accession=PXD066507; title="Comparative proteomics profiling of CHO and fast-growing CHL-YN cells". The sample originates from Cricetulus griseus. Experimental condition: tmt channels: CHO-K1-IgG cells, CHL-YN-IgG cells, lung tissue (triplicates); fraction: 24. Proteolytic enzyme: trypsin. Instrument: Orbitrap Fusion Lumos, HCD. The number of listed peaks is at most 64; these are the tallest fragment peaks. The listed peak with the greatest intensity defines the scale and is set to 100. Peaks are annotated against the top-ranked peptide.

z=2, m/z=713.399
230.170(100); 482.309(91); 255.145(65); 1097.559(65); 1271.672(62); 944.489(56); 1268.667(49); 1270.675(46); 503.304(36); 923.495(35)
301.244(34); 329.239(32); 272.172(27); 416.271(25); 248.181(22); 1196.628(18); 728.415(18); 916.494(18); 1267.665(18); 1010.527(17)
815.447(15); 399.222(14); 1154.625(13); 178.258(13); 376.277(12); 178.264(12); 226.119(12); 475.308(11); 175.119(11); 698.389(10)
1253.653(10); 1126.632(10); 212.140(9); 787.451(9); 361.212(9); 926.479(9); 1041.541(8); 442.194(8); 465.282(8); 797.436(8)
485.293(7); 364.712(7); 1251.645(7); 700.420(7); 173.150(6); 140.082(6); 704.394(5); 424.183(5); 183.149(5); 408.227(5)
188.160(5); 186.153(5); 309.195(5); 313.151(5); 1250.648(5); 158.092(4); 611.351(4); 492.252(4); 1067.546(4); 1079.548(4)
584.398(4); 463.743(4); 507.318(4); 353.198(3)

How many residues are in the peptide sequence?
The peptide has 11 residues.

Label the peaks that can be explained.
y1 +R = 175.119, y2 +P = 272.172, y4 +PL = 482.309, y5 +E = 611.351, y6 +S = 698.389, y8 +PQ = 923.495, y9 +S = 1010.527, y10 +S = 1097.559, b1 +[TMT6plex]-V = 329.239, b2 +S = 416.271, b3 +S = 503.304, b5 +PQ = 728.415, b6 +S = 815.447, b7 +E = 944.489, b8 +P = 1041.541, b9 +L = 1154.625, y1-NH3 = 158.092, y2-NH3 = 255.145, y4-NH3 = 465.282, y10-H2O = 1079.548, b3-H2O = 485.293, b6-H2O = 797.436, b7-H2O = 926.479, a1 = 301.244, a3 = 475.308, a5 = 700.420, a6 = 787.451, a7 = 916.494, a9 = 1126.632, prec-H2O^2+ = 704.394, internal PQ = 226.119, internal SPQ = 313.151, internal PQSE = 442.194, intact tag = 230.170

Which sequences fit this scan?
[TMT6plex]-VSSPQSEPLPR
Reliability: 99%

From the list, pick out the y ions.
y1, y2, y4, y5, y6, y8, y9 and y10.

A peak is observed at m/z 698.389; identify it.
m/z 698.389 represents y6, namely the last 6 residues (SEPLPR), charge 1+.

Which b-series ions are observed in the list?
b1, b2, b3, b5, b6, b7, b8 and b9.

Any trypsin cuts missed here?
The peptide contains none.